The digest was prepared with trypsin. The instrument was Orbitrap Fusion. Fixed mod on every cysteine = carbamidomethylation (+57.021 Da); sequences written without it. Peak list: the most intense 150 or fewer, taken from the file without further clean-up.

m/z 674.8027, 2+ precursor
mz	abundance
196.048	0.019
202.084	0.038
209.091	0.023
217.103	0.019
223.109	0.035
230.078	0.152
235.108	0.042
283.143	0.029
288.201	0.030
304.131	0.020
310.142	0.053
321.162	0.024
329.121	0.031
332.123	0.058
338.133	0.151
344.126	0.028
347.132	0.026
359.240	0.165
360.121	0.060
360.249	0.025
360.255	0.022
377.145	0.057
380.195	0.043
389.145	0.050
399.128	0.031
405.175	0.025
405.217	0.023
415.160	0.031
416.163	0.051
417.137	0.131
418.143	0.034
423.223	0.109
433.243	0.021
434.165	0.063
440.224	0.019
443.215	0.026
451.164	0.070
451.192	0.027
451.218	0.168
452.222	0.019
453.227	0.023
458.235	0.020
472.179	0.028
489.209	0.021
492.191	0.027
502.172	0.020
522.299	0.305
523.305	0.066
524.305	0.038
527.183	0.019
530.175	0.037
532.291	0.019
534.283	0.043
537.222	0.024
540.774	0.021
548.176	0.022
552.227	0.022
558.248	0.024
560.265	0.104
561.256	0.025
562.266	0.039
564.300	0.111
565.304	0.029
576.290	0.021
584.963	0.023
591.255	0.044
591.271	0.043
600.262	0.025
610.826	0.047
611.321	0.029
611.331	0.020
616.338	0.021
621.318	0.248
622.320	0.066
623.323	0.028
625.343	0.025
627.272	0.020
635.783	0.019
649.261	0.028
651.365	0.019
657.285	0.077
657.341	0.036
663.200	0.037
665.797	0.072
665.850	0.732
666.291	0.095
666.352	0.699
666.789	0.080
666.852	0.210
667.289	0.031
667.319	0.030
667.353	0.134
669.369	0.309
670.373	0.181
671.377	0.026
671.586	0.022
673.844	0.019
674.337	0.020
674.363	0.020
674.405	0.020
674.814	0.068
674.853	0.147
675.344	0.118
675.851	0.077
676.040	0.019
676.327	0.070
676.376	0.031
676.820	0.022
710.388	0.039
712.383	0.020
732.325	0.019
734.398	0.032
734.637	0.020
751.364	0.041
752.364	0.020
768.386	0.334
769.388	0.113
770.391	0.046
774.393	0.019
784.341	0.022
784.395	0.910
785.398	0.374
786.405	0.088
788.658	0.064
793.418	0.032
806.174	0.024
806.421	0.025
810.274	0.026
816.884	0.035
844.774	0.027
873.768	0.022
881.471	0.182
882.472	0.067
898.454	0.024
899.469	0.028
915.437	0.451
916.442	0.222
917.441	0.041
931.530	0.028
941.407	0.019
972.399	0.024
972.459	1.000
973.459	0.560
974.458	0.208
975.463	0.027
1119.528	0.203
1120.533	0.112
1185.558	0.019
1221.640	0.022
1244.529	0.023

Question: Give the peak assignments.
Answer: 288.201 (y2+) | 359.240 (y3+) | 522.299 (y4+) | 669.369 (y5+) | 784.395 (y6+) | 915.437 (y7+) | 972.459 (y8+) | 1119.528 (y9+) | 560.265 (y9++) | 230.078 (b2+) | 377.145 (b3+) | 434.165 (b4+) | 360.121 (b3-NH3+) | 417.137 (b4-NH3+) | 548.176 (b5-NH3+) | 663.200 (b6-NH3+) | 810.274 (b7-NH3+) | 202.084 (a2+) | 665.797 (precursor-H2O++) | 666.291 (precursor-NH3++) | 235.108 (int YA) | 451.164 (int FGMD) | 418.143 (b4-NH3+ 13C) | 523.305 (y4+ 13C) | 524.305 (y4+ 13C2) | 666.789 (precursor-NH3++ 13C) | 667.289 (precursor-NH3++ 13C2) | 670.373 (y5+ 13C) | 671.377 (y5+ 13C2) | 785.398 (y6+ 13C) | 786.405 (y6+ 13C2) | 916.442 (y7+ 13C) | 917.441 (y7+ 13C2) | 973.459 (y8+ 13C) | 974.458 (y8+ 13C2) | 975.463 (y8+ 13C3) | 1120.533 (y9+ 13C)

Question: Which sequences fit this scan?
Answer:
#1 DNFGMDFYALR 99%

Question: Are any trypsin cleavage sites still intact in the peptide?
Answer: No site was missed.

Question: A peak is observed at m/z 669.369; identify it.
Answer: The ion at m/z 669.369 is y5+, corresponding to the last 5 residues (FYALR), charge 1+.

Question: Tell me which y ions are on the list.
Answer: y2, y3, y4, y5, y6, y7, y8 and y9.

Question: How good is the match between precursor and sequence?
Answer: The m/z calculates to 674.8032, so the error is -0.7 ppm.